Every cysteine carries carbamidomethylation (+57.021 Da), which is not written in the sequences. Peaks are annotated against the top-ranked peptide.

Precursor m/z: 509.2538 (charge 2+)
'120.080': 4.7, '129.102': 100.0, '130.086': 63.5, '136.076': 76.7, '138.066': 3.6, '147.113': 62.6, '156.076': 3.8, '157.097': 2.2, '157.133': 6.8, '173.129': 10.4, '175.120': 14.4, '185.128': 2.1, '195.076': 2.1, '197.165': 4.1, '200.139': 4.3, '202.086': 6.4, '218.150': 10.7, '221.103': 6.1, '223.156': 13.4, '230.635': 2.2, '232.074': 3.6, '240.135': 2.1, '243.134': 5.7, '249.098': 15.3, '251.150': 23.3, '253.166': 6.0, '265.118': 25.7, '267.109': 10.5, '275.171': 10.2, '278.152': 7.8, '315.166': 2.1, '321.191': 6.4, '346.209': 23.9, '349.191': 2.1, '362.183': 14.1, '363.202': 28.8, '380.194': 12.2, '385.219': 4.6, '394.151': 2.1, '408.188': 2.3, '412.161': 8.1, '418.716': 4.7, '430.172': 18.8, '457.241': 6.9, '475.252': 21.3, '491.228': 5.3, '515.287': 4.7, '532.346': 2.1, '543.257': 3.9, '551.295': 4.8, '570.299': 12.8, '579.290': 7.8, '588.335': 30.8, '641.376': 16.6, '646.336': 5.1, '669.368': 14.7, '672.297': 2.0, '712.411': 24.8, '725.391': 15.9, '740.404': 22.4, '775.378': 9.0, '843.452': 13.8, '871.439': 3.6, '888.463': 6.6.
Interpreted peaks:
147.113  y_1 +K
218.150  y_2 +A
275.171  y_3 +G
346.209  y_4 +A
475.252  y_5 +E
588.335  y_6 +L
725.391  y_7 +H
363.202  y_7++
430.172  b_3 +YEH
543.257  b_4 +L
672.297  b_5 +E
129.102  y_1-H2O
130.086  y_1-NH3
200.139  y_2-H2O
457.241  y_5-H2O
418.716  y_8-H2O++
412.161  b_3-H2O
265.118  a_2
223.156  int(HL-CO)
243.134  int(LE)
249.098  int(EH-H2O)
251.150  int(HL)
267.109  int(EH)
362.183  int(EHL-H2O)
380.194  int(EHL)
136.076  imm. Y
Leading candidate: YEHLEAGAK - 0.99
Mods: none
Molecular formula: C45H68N12O15
Matched intensity: 70%
Bond coverage: 7 of 8
Protein: Glyceraldehyde-3-phosphate dehydrogenase (gap, Q73MM0)
Measured neutral mass: 1016.493 Da
Peptide ends: one end was not made by the enzyme

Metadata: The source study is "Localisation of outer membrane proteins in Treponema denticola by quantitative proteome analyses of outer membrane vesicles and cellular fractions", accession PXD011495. The sample was prepared from Treponema denticola ATCC 35405. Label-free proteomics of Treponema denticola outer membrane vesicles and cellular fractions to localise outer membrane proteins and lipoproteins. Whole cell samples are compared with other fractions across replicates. Experimental condition: strain: ATCC 35405. The digestion used trypsin. The peptides were measured on Q Exactive.